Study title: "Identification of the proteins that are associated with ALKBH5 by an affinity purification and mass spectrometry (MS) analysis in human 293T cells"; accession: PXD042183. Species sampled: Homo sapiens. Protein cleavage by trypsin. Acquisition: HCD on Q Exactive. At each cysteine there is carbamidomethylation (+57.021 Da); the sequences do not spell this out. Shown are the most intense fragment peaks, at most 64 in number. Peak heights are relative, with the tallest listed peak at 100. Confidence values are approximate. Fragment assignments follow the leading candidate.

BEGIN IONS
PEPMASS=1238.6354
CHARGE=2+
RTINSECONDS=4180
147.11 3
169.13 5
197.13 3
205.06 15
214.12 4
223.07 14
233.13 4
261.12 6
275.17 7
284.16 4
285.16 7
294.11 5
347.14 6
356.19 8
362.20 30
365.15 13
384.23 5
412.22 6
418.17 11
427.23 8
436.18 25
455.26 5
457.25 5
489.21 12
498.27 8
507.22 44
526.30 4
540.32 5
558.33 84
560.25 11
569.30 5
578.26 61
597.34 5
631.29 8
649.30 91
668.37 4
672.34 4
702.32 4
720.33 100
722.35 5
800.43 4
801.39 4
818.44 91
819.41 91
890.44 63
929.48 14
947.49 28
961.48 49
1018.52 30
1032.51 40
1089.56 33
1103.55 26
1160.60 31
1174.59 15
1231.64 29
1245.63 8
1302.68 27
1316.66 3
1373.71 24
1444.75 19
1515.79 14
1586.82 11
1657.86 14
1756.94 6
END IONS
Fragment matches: y1 147.11, y3 275.17, y4 362.20, y6 558.33, y8 818.44, y9 947.49, y10 1018.52, y11 1089.56, y12 1160.60, y13 1231.64, y14 1302.68, y15 1373.71, y16 1444.75, y17 1515.79, y18 1586.82, y19 1657.86, y20 1756.94, b2 223.07, b3 294.11, b4 365.15, b5 436.18, b6 507.22, b7 578.26, b8 649.30, b9 720.33, b10 819.41, b11 890.44, b12 961.48, b13 1032.51, b14 1103.55, b15 1174.59, b16 1245.63, b17 1316.66, y6-H2O 540.32, y8-H2O 800.43, y9-H2O 929.48, b2-H2O 205.06, b4-H2O 347.14, b5-H2O 418.17, b6-H2O 489.21, b7-H2O 560.25, b8-H2O 631.29, b9-H2O 702.32, b10-H2O 801.39, int PV-CO 169.13, int PV 197.13, int AAA 214.12, int PY-CO 233.13, int PY 261.12, int PVS 284.16, int AAAA 285.16, int PVSGA 412.22, int PYPV 457.25
Peptide: EAAAAAAAAVAAAAAAAAAAEPYPVSGAK with a sodium ion in place of a proton (+21.982 Da); the site is not settled
Assignment confidence: 0.80
Next best: AEAAAAAAAVAAAAAAAAAAEPYPVSGAK plus a sodium ion in place of a proton (+21.982 Da), site not determined, probability 0.05
The peaks leave doubt about the order of one residue pair.